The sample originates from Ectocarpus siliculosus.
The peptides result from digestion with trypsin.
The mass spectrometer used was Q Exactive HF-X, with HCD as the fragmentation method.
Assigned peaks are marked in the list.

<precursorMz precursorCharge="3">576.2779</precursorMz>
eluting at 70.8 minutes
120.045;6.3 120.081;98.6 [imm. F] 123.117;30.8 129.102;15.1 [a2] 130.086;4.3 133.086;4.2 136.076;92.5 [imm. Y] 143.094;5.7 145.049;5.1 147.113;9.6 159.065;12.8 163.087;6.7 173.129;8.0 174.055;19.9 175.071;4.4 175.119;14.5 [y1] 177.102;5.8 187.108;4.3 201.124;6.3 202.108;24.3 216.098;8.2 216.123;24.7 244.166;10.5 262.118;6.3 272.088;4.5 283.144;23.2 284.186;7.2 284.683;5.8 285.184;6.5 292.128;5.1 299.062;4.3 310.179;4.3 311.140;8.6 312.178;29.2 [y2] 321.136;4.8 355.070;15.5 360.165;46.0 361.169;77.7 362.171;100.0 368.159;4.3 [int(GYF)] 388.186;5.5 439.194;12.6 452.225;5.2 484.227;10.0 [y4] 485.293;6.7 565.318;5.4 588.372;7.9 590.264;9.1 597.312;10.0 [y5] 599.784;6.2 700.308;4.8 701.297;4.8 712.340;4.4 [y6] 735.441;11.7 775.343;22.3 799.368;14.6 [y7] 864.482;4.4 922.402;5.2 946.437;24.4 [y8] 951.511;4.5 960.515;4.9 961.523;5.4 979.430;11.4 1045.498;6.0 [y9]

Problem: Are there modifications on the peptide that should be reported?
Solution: Negative.

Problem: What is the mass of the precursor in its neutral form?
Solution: The m/z less the proton mass (1.00728), all multiplied by 3, is 1725.812 Da.

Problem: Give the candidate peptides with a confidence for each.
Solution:
* VGYFNTVFSDLGDHR [0.99]

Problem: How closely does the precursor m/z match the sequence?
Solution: The m/z calculates to 576.2776, so the error is +0.5 ppm.

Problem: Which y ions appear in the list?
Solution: y1, y2, y4, y5, y6, y7, y8 and y9.

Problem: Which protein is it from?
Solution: EcxA zinc-binding domain-containing protein (Esi_0038_0051, D8LLX5), residues 38 to 52.